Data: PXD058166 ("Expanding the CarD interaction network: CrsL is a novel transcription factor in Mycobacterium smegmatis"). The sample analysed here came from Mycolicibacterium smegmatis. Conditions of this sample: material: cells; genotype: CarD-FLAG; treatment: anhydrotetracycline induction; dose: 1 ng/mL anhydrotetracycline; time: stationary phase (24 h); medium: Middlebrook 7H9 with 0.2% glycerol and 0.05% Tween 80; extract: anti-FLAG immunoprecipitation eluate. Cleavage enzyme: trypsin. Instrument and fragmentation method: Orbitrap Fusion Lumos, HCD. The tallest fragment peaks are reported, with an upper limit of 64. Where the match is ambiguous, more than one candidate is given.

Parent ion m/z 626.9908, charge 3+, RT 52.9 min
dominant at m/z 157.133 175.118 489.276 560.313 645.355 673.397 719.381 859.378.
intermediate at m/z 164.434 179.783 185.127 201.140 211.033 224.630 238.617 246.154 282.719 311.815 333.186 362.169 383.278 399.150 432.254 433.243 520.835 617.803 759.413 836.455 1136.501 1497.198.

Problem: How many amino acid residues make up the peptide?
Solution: Number of residues: 18.

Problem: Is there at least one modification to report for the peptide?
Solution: None.

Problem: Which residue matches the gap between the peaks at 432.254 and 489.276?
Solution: The separation is 57.022, consistent with glycine (G) at residue mass 57.021.

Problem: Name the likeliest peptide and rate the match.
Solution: ALPTYVPADDYLAGVSAR (confidence 99%)

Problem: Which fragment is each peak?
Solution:
489.28 → y5
560.31 → y6
673.40 → y7
157.13 → a2
645.36 → b6
175.12 → y1
246.15 → y2
836.46 → y8
617.80 → y12^2
362.17 → internal-PTY
333.19 → y3
432.25 → y4
185.13 → b2
399.15 → internal-PADD